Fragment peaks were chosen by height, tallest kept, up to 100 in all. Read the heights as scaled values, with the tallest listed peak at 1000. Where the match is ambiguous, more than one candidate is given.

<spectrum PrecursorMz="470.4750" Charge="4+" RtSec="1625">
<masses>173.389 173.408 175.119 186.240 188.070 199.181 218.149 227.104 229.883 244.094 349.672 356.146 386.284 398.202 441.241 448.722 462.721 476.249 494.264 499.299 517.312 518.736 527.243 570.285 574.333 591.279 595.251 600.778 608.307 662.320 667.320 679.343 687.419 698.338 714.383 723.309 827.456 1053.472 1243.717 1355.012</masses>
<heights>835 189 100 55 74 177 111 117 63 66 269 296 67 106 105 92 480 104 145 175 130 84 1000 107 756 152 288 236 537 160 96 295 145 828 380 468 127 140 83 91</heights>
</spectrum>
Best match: RFHQ[Deamidated]QPEEFANEFAK
Probability: 80%
Not ruled out: RFHQQ[Deamidated]PEEFANEFAK, 15%
Source protein: Catalase-peroxidase (katG, A0A0D8FQQ1)
Organism: Ferrimicrobium acidiphilum
Measured neutral mass: 1877.871 Da
Labelled peaks (top candidate):
ion	m/z
y2+	218.149
int PE	227.104
int NE	244.094
b5++	349.672
int PEE	356.146
b6++	398.202
b3+	441.241
b7++	462.721
y4-H2O+	476.249
y4+	494.264
b8-NH3++	518.736
b8++	527.243
b4+	570.285
y10++	591.279
b9++	600.778
y5+	608.307
y6-NH3+	662.320
y6+	679.343
b5+	698.338
b8+	1053.472

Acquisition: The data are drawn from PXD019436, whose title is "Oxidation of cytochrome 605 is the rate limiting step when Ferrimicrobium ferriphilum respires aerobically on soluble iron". Sample origin: Ferrimicrobium acidiphilum DSM 19497. Digested with trypsin. MS2 spectra: HCD, acquired on Orbitrap Fusion.